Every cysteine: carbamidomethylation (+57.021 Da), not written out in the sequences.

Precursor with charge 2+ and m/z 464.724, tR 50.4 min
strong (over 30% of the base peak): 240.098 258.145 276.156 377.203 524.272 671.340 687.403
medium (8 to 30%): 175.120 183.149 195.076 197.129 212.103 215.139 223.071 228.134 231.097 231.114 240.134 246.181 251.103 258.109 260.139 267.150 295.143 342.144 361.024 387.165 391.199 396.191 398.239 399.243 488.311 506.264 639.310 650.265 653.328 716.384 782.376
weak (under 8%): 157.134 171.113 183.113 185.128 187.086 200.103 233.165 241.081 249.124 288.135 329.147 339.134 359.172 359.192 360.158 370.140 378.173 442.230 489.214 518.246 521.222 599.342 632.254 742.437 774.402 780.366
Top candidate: EQFFTEK (confidence 98%)
Bonds covered: 4 of 6; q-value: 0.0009; Stretches of unproven order: E1-Q2, E6-K7
Fragment ions: y2 = 276.156, y3 = 377.203, y4 = 524.272, y5 = 671.340, b2 = 258.109, y2-H2O = 258.145, y3-H2O = 359.192, y4-H2O = 506.264, y5-H2O = 653.328, y6-NH3 = 782.376, y6-H2O²⁺ = 391.199, b2-H2O = 240.098, b2-NH3 = 241.081, b3-H2O = 387.165, int(TE) = 231.097, int(FT-H2O) = 231.114, int(FT) = 249.124, int(FF-CO) = 267.150, int(FF) = 295.143, int(FFT) = 396.191

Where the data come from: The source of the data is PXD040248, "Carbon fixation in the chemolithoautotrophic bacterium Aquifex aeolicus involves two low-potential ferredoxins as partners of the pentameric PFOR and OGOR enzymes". organism=Aquifex aeolicus. Recorded for this sample: strain: VF5; material: cells; medium: SME mineral medium with thiosulfate under H2/CO2; time: late exponential phase; extract: total protein extract (5% SDS), S-Trap digestion. The proteins were cleaved with trypsin. Fragment spectra were generated by HCD and measured on Q Exactive.